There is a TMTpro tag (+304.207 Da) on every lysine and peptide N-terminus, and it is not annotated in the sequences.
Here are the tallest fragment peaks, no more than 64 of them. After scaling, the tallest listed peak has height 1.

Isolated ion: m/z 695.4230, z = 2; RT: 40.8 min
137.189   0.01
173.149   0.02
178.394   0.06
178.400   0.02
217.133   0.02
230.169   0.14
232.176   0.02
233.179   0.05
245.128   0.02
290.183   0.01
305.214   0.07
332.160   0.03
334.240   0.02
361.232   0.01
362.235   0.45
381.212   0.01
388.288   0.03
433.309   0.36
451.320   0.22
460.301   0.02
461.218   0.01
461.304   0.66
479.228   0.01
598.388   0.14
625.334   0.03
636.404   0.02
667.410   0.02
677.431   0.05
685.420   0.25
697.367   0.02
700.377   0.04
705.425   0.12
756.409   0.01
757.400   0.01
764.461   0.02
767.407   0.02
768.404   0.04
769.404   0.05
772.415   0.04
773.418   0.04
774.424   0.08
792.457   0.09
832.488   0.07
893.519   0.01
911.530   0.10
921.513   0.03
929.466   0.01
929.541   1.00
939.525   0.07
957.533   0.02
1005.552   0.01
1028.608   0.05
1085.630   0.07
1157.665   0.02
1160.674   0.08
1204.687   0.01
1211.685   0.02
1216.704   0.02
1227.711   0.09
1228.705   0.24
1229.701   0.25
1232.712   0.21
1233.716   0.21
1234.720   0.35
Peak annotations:
- 217.133: int. PF-CO
- 245.128: int. PF
- 305.214: tag ion
- 332.160: int. PFS
- 334.240: a1
- 362.235: b1
- 433.309: a2
- 451.320: y1
- 461.304: b2
- 479.228: int. PFSF
- 598.388: y2
- 667.410: y3-H2O
- 677.431: a4
- 685.420: y3
- 705.425: b4
- 764.461: a5
- 792.457: b5
- 832.488: y4
- 911.530: y5-H2O
- 921.513: b6-H2O
- 929.541: y5
- 939.525: b6
- 1028.608: y6
Proposed peptides:
* GVPFSFK, probability 99%
Modifications: only the fixed ones
Elemental formula: C55[13C]14H106N10[15N]4O15
Precursor error: +0.1 ppm
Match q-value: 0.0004
Protein match: Small ribosomal subunit protein uS11m (MRPS18, P42847)
Protein's organism: Saccharomyces cerevisiae
Neutral mass: 1388.831 Da

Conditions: This one is from Saccharomyces cerevisiae. Sample details: strain: W303; material: cells; genotype: wild type; medium: YEPD (yeast extract, peptone, glucose); method: TMT isobaric labelling. Cleavage enzyme: trypsin. Fragmentation was carried out by HCD.